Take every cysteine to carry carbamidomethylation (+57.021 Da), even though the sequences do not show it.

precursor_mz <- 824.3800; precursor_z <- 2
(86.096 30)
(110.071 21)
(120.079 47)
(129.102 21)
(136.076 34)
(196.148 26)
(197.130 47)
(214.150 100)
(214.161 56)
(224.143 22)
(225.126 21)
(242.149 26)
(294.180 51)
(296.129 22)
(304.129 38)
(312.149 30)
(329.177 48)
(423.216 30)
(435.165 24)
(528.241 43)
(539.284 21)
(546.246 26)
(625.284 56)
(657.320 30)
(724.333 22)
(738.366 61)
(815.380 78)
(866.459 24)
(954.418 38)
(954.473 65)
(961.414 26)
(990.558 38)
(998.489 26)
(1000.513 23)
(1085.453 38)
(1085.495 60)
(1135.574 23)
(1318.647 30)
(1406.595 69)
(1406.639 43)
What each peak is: 294.18 = y2+ +FK | 423.22 = y3+ +E | 625.28 = y5+ +SD | 738.37 = y6+ +I | 1085.50 = y9+ +MSE | 1406.60 = y12+ +SSF | 242.15 = b2+ +QI | 329.18 = b3+ +S | 129.10 = y1-H2O+ | 224.14 = b2-H2O+ | 225.13 = b2-NH3+ | 312.15 = b3-NH3+ | 546.25 = b5-NH3+ | 815.38 = p-H2O++ | 86.10 = immonium L/I | 120.08 = immonium F
Peptide call: QISSFMSEISDEFK [99%]
Calculated monoisotopic mass: 1646.7498 Da
Mass error: -2.6 ppm
From protein: Coatomer subunit gamma-1 (COPG1, Q9Y678)
Organism: Homo sapiens
Residues whose order the peaks leave open: Q1-I2, S4-F5, M6-E8, S10-D11, F13-K14

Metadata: Sample organism: Homo sapiens. Tryptic digest of 4 µg cell lysate injected directly on a 2 m, 100 µm i.d. monolithic silica C18 capillary column; 8 h gradient at 500 nL/min; TripleTOF 5600; UniProt search, 1% FDR. Proteolysis: trypsin. The instrument used was TripleTOF 5600.